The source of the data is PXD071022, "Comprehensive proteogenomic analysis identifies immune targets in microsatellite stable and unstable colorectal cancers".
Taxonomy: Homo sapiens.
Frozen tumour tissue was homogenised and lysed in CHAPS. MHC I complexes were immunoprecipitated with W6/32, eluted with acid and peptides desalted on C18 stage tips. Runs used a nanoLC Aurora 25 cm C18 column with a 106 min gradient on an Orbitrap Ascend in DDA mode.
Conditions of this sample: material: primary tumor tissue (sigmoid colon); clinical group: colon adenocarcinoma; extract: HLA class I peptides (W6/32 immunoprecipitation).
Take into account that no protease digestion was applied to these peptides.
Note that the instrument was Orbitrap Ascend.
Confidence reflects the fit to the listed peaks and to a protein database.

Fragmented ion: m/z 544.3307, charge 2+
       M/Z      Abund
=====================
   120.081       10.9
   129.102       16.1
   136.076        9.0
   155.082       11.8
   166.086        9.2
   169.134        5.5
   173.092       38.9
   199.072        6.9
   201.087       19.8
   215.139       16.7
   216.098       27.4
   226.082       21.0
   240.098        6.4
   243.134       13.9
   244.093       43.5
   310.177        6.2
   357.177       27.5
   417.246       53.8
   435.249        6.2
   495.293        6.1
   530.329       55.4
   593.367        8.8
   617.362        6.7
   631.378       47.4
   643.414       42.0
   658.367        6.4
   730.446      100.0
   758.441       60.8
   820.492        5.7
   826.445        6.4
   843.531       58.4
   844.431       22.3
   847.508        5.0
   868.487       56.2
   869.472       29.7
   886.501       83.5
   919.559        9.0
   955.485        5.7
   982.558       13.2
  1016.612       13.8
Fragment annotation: imm(Y) 136.076, y2 310.177, b5 495.293, y5 593.367, y7 820.492, y8 919.559, y9 1016.612
Sequences that fit:
#1 APVNIAVIKY (0.90)
Molecular formula: C52H86N12O13
Monoisotopic mass: 1086.6437 Da
Cleavages seen: 5 of 9
Source protein: Diphosphomevalonate decarboxylase (MVD, P53602)
Protein's organism: Homo sapiens
Measured neutral mass: 1086.647 Da
Probably co-isolated: AEQDLIREL/2 at m/z 543.79, with b2 201.087, y3 417.246, y4 530.329, y5 643.414, y6 758.441, b7 826.445, y7 886.501, b8 955.485